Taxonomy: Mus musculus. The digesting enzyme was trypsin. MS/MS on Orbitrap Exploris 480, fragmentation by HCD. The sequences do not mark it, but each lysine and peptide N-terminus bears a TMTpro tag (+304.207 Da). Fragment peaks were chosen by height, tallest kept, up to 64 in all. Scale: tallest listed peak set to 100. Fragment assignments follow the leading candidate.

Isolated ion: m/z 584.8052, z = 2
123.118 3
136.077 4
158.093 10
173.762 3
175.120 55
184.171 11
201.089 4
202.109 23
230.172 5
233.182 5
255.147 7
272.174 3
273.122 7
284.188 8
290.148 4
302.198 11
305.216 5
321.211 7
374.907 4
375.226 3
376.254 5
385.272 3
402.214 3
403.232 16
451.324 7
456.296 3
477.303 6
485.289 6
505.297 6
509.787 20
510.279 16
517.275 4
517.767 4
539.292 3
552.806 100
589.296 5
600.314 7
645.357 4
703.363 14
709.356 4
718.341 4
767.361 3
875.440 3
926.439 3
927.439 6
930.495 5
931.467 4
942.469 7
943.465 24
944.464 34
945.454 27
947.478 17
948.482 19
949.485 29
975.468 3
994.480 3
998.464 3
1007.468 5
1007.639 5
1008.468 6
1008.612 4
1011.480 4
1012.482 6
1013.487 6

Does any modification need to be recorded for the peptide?
Yes, this peptide carries oxidation on M3.

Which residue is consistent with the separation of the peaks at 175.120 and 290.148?
The step is 115.028; aspartate (D) has residue mass 115.027 and matches it.

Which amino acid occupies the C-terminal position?
Arginine, written R.

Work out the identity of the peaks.
m/z 175.120: y1 +R
m/z 290.148: y2 +D
m/z 517.275: y5 +GLG
m/z 376.254: b1 +A
m/z 505.297: b2 +E
m/z 709.356: b4 +M[Oxidation]G
m/z 158.093: y1-17
m/z 273.122: y2-17
m/z 600.314: y6-64
m/z 645.357: b4-64
m/z 930.495: b7-64
m/z 477.303: a2
m/z 552.806: p-64(2+)
m/z 305.216: whole tag

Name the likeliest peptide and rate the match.
AEM[Oxidation]GLGDR
Certainty: very high

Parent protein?
Sodium-dependent phosphate transporter 1 (Slc20a1, Q61609), residues 489 to 496.

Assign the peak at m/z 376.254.
m/z 376.254 represents b1, namely the first residue (A), charge 1+.

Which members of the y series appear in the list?
y1, y2 and y5.

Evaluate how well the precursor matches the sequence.
The calculated value is m/z 584.8012, and the resulting error is +6.8 ppm.